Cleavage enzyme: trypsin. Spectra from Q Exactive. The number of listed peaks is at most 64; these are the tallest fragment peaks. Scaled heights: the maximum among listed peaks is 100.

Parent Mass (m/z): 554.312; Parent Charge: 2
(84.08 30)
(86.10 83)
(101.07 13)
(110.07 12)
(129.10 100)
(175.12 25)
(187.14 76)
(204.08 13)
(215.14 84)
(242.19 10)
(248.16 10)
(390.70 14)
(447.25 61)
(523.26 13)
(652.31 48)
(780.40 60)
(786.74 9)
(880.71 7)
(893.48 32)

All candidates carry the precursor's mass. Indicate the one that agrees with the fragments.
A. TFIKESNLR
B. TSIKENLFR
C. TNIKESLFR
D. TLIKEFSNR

Chosen: D (TLIKEFSNR).

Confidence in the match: 99%
Fragment matches:
- y1, 175.12
- y4, 523.26
- y5, 652.31
- y6, 780.40
- y6²⁺, 390.70
- y7, 893.48
- y7²⁺, 447.25
- b2, 215.14
- a2, 187.14
- IK internal, 242.19
- immonium K-NH3, 84.08
- immonium L/I, 86.10